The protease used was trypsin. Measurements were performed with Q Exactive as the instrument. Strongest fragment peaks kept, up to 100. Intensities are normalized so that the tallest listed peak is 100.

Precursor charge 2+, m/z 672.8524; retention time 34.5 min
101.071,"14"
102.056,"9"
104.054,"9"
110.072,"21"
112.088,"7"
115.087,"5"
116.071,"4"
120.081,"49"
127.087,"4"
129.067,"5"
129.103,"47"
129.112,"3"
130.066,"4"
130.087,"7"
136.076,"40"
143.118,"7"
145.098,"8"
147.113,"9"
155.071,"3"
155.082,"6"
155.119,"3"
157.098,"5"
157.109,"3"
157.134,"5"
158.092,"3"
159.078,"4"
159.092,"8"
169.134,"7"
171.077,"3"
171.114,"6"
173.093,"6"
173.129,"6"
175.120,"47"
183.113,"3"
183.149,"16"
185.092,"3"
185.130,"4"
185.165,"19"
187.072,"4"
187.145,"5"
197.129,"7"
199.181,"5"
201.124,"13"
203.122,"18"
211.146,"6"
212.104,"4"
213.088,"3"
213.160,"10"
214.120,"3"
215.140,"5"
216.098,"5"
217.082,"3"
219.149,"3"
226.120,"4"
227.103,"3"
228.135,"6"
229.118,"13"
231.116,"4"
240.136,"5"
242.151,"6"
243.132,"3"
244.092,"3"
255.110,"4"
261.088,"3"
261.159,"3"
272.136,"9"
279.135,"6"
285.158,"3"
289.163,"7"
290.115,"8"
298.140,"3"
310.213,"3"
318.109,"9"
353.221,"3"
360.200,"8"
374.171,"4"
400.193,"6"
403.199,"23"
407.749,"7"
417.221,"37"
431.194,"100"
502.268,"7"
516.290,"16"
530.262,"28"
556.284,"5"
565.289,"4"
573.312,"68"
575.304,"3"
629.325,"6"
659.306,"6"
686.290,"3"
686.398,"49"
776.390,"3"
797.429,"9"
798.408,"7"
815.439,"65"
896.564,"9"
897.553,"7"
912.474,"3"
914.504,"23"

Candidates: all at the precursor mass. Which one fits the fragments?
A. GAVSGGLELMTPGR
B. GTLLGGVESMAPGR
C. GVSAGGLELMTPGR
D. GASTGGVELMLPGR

Chosen: D (GASTGGVELMLPGR).

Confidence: 98%
Ions assigned:
ion	m/z
a2	101.07
Imm-E	102.06
Imm-M	104.05
Imm-R-NH3	112.09
b2	129.07
y1-H2O	157.11
y1-NH3	158.09
y1	175.12
internal-GGV	214.12
b3	216.10
b5	374.17
b6	431.19
b7	530.26
y5-NH3	556.28
y5	573.31
b8	659.31
y6	686.40
y7-H2O	797.43
y7-NH3	798.41
y7	815.44
y8	914.50